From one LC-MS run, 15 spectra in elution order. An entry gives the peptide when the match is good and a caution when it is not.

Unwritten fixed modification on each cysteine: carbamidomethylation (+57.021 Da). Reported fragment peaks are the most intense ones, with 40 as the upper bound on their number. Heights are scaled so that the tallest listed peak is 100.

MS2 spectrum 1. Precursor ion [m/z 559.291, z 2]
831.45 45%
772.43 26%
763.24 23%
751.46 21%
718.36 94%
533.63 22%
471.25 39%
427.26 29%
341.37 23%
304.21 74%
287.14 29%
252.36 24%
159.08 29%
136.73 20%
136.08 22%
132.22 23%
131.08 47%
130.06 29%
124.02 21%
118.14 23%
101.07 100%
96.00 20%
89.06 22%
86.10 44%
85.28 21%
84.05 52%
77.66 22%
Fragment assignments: imm. E-H2O = 84.05; imm. L/I = 86.10; imm. Q = 101.07; a2 = 131.08; b2 = 159.08; b3 = 287.14; y8-H2O 2+ = 471.25; y6 = 718.36; y7 = 831.45
First choice: SAQILAEEEK
Estimated confidence: 90%
Theoretical neutral mass: 1116.5663 Da; Backbone bonds with an ion: 3 of 9; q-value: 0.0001; Residues whose order the peaks leave open: S1-A2, L5-K10

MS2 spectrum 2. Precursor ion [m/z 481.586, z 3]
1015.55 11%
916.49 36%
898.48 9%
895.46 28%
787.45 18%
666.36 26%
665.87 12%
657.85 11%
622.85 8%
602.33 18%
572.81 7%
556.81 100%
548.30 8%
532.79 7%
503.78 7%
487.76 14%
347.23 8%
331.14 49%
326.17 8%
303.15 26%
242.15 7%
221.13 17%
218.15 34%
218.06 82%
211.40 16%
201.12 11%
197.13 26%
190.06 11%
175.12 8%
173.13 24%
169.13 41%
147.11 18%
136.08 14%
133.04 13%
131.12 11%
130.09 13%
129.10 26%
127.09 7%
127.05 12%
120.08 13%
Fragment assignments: y1-H2O = 129.10; y1-NH3 = 130.09; a1 = 133.04; y1 = 147.11; internal-PV-CO = 169.13; a2 = 190.06; internal-PV = 197.13; y2-NH3 = 201.12; b2 = 218.06; y2 = 218.15; a3 = 303.15; internal-PVE = 326.17; b3 = 331.14; y10-NH3 2+ = 548.30; y10 2+ = 556.81; y7 = 787.45; y8-H2O = 898.48; y8 = 916.49; y9 = 1015.55
First choice: CGIPVENAIRDAK
Estimated confidence: 99%
Theoretical neutral mass: 1441.7347 Da; Backbone bonds with an ion: 7 of 12; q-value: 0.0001; Residues whose order the peaks leave open: C1-G2, N7-D11

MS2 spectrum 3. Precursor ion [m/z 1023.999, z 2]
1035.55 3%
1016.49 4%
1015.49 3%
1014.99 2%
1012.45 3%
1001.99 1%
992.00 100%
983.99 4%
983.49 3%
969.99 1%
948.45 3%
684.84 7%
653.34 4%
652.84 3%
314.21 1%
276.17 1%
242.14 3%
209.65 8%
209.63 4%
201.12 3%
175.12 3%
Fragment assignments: y1 = 175.12; b2 = 201.12; y2 = 276.17; b3 = 314.21; y12-CH4SO 2+ = 652.84; y12-CH4SO 2+ iso1 = 653.34; y12 2+ = 684.84; y9-CH4SO = 948.45; p-CH4SO 2+ = 992.00; y9 = 1012.45; p-H2O 2+ = 1014.99; p-NH3 2+ = 1015.49; b9 = 1035.55
First choice: SLLYSDVTRPGGNM[Oxidation]YTTR
Estimated confidence: 90%
Theoretical neutral mass: 2045.9840 Da; Backbone bonds with an ion: 6 of 17; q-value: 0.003; Residues whose order the peaks leave open: S1-L2, Y4-D6, V7-R9, P10-T16

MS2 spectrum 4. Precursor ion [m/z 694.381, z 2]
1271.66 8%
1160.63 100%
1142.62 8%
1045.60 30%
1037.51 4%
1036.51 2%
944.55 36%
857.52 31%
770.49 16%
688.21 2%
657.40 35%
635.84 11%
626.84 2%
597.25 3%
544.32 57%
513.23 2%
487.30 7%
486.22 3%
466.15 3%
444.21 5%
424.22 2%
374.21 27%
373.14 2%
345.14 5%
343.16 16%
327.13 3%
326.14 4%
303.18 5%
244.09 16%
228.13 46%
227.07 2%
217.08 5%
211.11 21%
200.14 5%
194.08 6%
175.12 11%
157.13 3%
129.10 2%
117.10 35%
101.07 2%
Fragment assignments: imm. Q = 101.07; y1 = 175.12; a2 = 200.14; b2-NH3 = 211.11; internal-DT = 217.08; b2 = 228.13; internal-QD = 244.09; y2 = 303.18; b3-NH3 = 326.14; internal-QDT-H2O = 327.13; b3 = 343.16; internal-QDT = 345.14; y3 = 374.21; b4 = 444.21; y4 = 487.30; b5-H2O = 513.23; y5 = 544.32; y12-H2O 2+ = 635.84; y6 = 657.40; y7 = 770.49; y8 = 857.52; y9 = 944.55; y10 = 1045.60; y11-H2O = 1142.62; y11 = 1160.63; y12-NH3 = 1271.66
First choice: VQDTSSLLGIAQR
Estimated confidence: 99%
Theoretical neutral mass: 1386.7467 Da; Backbone bonds with an ion: 11 of 12; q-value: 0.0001; Residues whose order the peaks leave open: V1-Q2

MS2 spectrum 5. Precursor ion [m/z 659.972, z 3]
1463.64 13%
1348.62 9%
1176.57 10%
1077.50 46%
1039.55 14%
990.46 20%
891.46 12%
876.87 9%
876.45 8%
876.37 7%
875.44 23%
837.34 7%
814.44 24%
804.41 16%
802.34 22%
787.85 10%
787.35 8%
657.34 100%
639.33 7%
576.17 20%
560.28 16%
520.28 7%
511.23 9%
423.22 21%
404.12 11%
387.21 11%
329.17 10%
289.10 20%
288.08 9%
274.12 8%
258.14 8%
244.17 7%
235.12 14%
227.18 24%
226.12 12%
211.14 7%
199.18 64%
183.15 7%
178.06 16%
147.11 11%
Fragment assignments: y1 = 147.11; a2 = 199.18; b2 = 227.18; internal-PH = 235.12; y2-H2O = 258.14; internal-LC = 274.12; internal-DGD = 288.08; internal-CQ = 289.10; y5 2+ = 329.17; b3 = 387.21; internal-CQD = 404.12; y3 = 423.22; internal-PHFE = 511.23; y4 = 560.28; y5-H2O = 639.33; y5 = 657.34; y14-H2O 2+ = 787.35; y14-NH3 2+ = 787.85; b7 = 802.34; y6 = 804.41; y7 = 875.44; y15 2+ = 876.37; y15 2+ iso1 = 876.87; y8 = 990.46; y9 = 1077.50; y10 = 1176.57; y12 = 1348.62; y13 = 1463.64
First choice: ILCQDGDVSDAFPHFEK
Estimated confidence: 99%
Theoretical neutral mass: 1976.8938 Da; Backbone bonds with an ion: 13 of 16; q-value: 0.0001; Residues whose order the peaks leave open: G6-D7, F15-E16

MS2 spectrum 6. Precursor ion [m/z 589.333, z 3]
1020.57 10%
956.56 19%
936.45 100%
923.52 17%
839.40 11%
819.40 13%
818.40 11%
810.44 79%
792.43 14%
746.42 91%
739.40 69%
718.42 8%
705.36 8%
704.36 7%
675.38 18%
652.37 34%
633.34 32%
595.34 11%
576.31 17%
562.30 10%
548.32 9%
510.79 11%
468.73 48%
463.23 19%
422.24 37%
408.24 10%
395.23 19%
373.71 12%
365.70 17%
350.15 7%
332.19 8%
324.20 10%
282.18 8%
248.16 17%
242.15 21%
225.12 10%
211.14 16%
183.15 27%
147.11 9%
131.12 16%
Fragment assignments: y1 = 147.11; a2 = 183.15; b2 = 211.14; y2 = 248.16; internal-APL = 282.18; internal-PDH = 350.15; b7 2+ = 373.71; y3 = 395.23; b8 2+ = 422.24; b4 = 463.23; y10 2+ = 510.79; a5 = 548.32; internal-PDHIV = 562.30; b5 = 576.31; y5 = 595.34; internal-PDHIVA = 633.34; y6 = 652.37; b6 = 675.38; a7 = 718.42; y7 = 739.40; b7 = 746.42; y8-H2O = 792.43; y8 = 810.44; y9 = 923.52; b9 = 956.56; y10 = 1020.57
First choice: LPDHIVAPLASGSLFTK
Estimated confidence: 99%
Theoretical neutral mass: 1764.9774 Da; Backbone bonds with an ion: 13 of 16; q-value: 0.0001; Residues whose order the peaks leave open: L1-P2, D3-H4, S13-L14

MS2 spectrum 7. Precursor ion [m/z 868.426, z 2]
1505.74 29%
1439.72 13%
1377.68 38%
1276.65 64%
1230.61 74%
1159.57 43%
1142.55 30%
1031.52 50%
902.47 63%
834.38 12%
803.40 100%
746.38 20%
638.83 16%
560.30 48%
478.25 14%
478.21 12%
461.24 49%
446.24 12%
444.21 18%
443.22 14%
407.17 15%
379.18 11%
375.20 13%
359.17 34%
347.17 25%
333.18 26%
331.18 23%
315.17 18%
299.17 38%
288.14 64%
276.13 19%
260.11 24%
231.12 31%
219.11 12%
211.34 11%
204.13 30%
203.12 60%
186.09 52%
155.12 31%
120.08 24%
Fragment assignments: imm. F = 120.08; a2 = 203.12; y2 = 204.13; internal-AF = 219.11; b2 = 231.12; internal-MGA = 260.11; internal-GAF = 276.13; b3 = 288.14; y3-H2O = 315.17; a4 = 331.18; y3 = 333.18; internal-FAQ = 347.17; b4 = 359.17; internal-MGAF = 407.17; y4-H2O = 443.22; y4-NH3 = 444.21; y4 = 461.24; y5 = 560.30; y6 = 746.38; y7 = 803.40; b8 = 834.38; y8 = 902.47; y9 = 1031.52; y10-NH3 = 1142.55; y10 = 1159.57; y11 = 1230.61; y12 = 1377.68; y14 = 1505.74
First choice: VMGAFAQEVGWVQEGK
Estimated confidence: 99%
Theoretical neutral mass: 1734.8399 Da; Backbone bonds with an ion: 13 of 15; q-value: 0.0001; Residues whose order the peaks leave open: V1-M2, G15-K16

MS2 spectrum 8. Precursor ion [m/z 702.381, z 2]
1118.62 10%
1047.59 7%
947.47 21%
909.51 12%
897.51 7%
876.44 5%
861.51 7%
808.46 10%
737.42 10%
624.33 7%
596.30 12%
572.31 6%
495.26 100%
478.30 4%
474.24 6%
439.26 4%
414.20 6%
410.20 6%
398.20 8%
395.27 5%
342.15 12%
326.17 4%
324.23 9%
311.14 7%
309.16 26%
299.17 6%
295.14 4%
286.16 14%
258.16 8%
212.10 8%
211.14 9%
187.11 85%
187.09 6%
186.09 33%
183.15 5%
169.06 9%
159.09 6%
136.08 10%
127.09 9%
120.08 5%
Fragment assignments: b2-NH3 = 169.06; internal-PL-CO = 183.15; b2 = 186.09; y2 = 187.11; internal-PL = 211.14; internal-PN = 212.10; b3 = 299.17; internal-PPN = 309.16; internal-PLL = 324.23; internal-LDP = 326.17; internal-PLLA = 395.27; y4 = 398.20; internal-TPPN = 410.20; b4 = 414.20; internal-LDPL = 439.26; y5 = 495.26; y6 = 596.30; b6 = 624.33; b7 = 737.42; b8 = 808.46; b9 = 909.51
First choice: GQLDPLLATPPNPA
Estimated confidence: 99%
Theoretical neutral mass: 1402.7456 Da; Backbone bonds with an ion: 9 of 13; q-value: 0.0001; Residues whose order the peaks leave open: G1-Q2, P5-L6, P11-N12, P13-A14

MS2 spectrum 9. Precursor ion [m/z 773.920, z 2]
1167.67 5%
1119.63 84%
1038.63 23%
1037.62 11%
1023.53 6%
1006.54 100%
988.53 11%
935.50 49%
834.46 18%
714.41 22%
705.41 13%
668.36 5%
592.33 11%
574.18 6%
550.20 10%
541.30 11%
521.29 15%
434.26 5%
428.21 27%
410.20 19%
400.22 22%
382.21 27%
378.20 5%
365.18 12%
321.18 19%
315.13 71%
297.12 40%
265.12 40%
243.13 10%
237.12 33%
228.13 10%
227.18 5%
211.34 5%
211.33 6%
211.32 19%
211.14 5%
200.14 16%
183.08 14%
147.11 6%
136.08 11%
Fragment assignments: y1 = 147.11; b2-H2O = 183.08; internal-NI-CO = 200.14; internal-IL = 227.18; internal-NI = 228.13; internal-EI = 243.13; b3-H2O = 297.12; b3 = 315.13; y3 = 321.18; a4 = 400.22; b4-H2O = 410.20; b4 = 428.21; y4 = 434.26; y5 = 521.29; b5 = 541.30; y6 = 592.33; y7 = 705.41; y8 = 834.46; y9 = 935.50; y10-H2O = 988.53; y10 = 1006.54; y11 = 1119.63
First choice: EANILATEIASLSSK
Estimated confidence: 99%
Theoretical neutral mass: 1545.8250 Da; Backbone bonds with an ion: 11 of 14; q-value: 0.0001; Residues whose order the peaks leave open: E1-N3

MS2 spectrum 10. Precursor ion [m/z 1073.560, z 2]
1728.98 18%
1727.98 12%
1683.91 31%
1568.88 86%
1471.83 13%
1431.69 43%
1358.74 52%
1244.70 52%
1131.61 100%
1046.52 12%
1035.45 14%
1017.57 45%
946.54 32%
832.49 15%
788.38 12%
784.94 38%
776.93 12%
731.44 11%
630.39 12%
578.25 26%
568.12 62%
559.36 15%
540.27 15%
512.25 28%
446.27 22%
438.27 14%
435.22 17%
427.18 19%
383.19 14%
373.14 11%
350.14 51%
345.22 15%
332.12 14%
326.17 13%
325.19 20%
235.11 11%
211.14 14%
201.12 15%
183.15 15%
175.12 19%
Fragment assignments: y1 = 175.12; internal-PL-CO = 183.15; internal-PL = 211.14; b2 = 235.11; internal-PLN = 325.19; internal-IDP = 326.17; b3-H2O = 332.12; y3 = 345.22; b3 = 350.14; internal-PLNL = 438.27; y4 = 446.27; y5 = 559.36; b5 = 578.25; y6 = 630.39; y7 = 731.44; y15 2+ = 784.94; b7 = 788.38; y8 = 832.49; y9 = 946.54; y10 = 1017.57; y11 = 1131.61; y12 = 1244.70; y13 = 1358.74; y14 = 1471.83; y15 = 1568.88; y16 = 1683.91
First choice: FSDIDPLNLNANTTALTGIR
Estimated confidence: 99%
Theoretical neutral mass: 2145.1066 Da; Backbone bonds with an ion: 17 of 19; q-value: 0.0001; Residues whose order the peaks leave open: F1-S2, G18-I19

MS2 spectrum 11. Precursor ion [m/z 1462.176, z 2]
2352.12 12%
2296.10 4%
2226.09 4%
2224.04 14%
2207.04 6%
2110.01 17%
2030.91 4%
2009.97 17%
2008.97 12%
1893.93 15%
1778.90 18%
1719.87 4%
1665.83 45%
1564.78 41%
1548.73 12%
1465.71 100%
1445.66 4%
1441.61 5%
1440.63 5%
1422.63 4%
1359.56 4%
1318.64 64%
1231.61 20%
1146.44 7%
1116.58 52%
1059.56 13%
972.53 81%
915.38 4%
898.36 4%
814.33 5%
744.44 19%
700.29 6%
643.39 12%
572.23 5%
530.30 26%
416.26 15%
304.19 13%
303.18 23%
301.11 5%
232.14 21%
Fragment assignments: y2 = 232.14; internal-DGQ = 301.11; y3 = 303.18; y4 = 416.26; y5 = 530.30; b6 = 572.23; y6 = 643.39; b8 = 700.29; y7 = 744.44; b9 = 814.33; b10-NH3 = 898.36; b10 = 915.38; y9 = 972.53; y10 = 1059.56; y11 = 1116.58; y12 = 1231.61; y13 = 1318.64; b14 = 1359.56; b15-H2O = 1440.63; b15-NH3 = 1441.61; y14 = 1465.71; y15 = 1564.78; y16 = 1665.83; y17 = 1778.90; y18 = 1893.93; y19 = 2008.97; y19 iso1 = 2009.97; y20 = 2110.01; y21-NH3 = 2207.04; y21 = 2224.04; y23 = 2352.12
First choice: GVDGQDGANTDDLTVFSDGSPMTLNLAGR
Estimated confidence: 99%
Theoretical neutral mass: 2922.3301 Da; Backbone bonds with an ion: 20 of 28; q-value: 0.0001; Residues whose order the peaks leave open: G1-D6, G7-A8, P21-M22, G28-R29

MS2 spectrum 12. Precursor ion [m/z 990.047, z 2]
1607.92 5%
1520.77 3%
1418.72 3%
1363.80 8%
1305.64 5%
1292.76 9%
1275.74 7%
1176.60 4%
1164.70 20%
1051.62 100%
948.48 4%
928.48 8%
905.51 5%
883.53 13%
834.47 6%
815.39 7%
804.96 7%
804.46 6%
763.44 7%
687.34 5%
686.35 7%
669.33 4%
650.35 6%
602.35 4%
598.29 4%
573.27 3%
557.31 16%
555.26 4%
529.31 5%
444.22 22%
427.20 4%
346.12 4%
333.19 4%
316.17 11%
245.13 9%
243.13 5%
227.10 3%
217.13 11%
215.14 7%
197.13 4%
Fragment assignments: a2 = 215.14; internal-PF-CO = 217.13; internal-EP = 227.10; b2 = 243.13; internal-PF = 245.13; internal-PFA = 316.17; internal-PFAQ = 444.22; internal-PFAQL = 557.31; b5-H2O = 598.29; y6 = 602.35; b6-H2O = 669.33; b6 = 687.34; y16 2+ = 804.46; y16 2+ iso1 = 804.96; b7 = 815.39; y9 = 883.53; b8 = 928.48; y11 = 1051.62; y12 = 1164.70; b11-NH3 = 1176.60; y13-NH3 = 1275.74; y13 = 1292.76; y14 = 1363.80; y16 = 1607.92
First choice: EIEPFAQLPAPAIAEIAAK
Estimated confidence: 90%
Theoretical neutral mass: 1978.0775 Da; Backbone bonds with an ion: 8 of 18; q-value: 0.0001; Residues whose order the peaks leave open: E1-I2, P4-F5, P9-A10, P11-I13, A14-K19

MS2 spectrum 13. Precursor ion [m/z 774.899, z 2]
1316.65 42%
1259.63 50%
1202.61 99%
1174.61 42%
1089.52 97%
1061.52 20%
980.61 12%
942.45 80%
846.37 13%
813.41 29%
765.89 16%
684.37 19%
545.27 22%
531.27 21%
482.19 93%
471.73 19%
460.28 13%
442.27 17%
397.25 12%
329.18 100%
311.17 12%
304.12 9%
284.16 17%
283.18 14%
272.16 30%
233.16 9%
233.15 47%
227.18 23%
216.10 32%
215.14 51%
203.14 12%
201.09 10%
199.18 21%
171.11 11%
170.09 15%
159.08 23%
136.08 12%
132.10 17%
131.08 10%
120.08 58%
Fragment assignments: imm. F = 120.08; internal-GT-CO = 131.08; y1 = 132.10; internal-GT = 159.08; b2 = 171.11; y2-H2O = 215.14; internal-GGT = 216.10; y2 = 233.15; y3-H2O = 272.16; y4-H2O = 329.18; y5-H2O = 442.27; y5 = 460.28; b8 2+ = 471.73; b9 2+ = 545.27; b6 = 684.37; p-H2O 2+ = 765.89; b7 = 813.41; b8 = 942.45; a9 = 1061.52; b9 = 1089.52; a10 = 1174.61; b10 = 1202.61; b11 = 1259.63; b12 = 1316.65
First choice: LGDREIEEFLGGTL
Estimated confidence: 99%
Theoretical neutral mass: 1547.7831 Da; Backbone bonds with an ion: 9 of 13; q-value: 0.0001; Residues whose order the peaks leave open: L1-G2, D3-I6

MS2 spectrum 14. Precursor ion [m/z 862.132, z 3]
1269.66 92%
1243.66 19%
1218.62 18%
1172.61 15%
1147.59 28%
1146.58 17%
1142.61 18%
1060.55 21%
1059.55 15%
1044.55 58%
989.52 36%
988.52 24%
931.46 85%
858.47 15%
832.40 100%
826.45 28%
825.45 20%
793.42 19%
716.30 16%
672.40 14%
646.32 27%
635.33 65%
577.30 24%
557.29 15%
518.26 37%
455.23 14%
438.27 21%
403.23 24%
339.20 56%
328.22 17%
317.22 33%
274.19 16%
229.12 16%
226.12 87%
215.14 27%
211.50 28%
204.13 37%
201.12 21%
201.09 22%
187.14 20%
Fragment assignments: a2 = 187.14; b2 = 215.14; b3 = 328.22; y6 = 672.40; y8 = 858.47; y11 = 1142.61; y12 = 1243.66
First choice: TLLMSPAMVAAAAITGQVADVREVLG
Estimated confidence: 60%
Probably co-isolated: EVASGLMSSDDAAEASAYFDFVIGK/3 at m/z 860.73, with y2 = 204.13; b2 = 229.12; y3 = 317.22; b6 = 557.29; y7 = 825.45; y8 = 988.52; y9 = 1059.55; y10 = 1146.58

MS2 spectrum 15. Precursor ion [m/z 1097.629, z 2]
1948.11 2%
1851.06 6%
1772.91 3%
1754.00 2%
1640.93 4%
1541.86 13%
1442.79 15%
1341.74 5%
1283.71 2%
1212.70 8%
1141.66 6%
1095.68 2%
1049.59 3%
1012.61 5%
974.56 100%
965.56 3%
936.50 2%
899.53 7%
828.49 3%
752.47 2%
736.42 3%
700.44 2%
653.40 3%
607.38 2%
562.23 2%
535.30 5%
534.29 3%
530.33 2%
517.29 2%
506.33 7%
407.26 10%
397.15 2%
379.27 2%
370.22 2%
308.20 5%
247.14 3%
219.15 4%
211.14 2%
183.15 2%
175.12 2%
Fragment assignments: y1 = 175.12; internal-PL-CO = 183.15; internal-PL = 211.14; a2 = 219.15; b2 = 247.14; internal-PPL = 308.20; internal-VPPL = 407.26; internal-PPLVV = 506.33; y4 = 530.33; internal-PPLVVT = 607.38; b6 = 653.40; y6 = 700.44; b7 = 752.47; y7 = 828.49; y8 = 899.53; y18-H2O 2+ = 965.56; y18 2+ = 974.56; y9 = 1012.61; y10 = 1141.66; y11 = 1212.70; y12 = 1341.74; y13 = 1442.79; y14 = 1541.86; y15 = 1640.93; y16 = 1754.00; y17 = 1851.06; y18 = 1948.11
First choice: FVPPLVVTEAEIAQAVEILR
Estimated confidence: 99%
Theoretical neutral mass: 2193.2409 Da; Backbone bonds with an ion: 15 of 19; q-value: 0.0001; Residues whose order the peaks leave open: F1-V2, A15-V16, E17-L19

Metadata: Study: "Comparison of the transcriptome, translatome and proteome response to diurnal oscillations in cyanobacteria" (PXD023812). Sample from Synechocystis sp. PCC 6803 substr. GT-I. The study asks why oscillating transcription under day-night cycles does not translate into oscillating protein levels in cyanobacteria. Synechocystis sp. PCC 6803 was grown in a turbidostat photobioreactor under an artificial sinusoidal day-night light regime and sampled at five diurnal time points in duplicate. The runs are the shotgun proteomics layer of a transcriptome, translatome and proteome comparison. Sample conditions: strain: PCC 6803 substrain GT-I; material: cells; medium: BG-11; setting: turbidostat photobioreactor, artificial day-night light regime, 7% CO2. enzyme=trypsin. Fragment spectra were generated by HCD and measured on Q Exactive HF.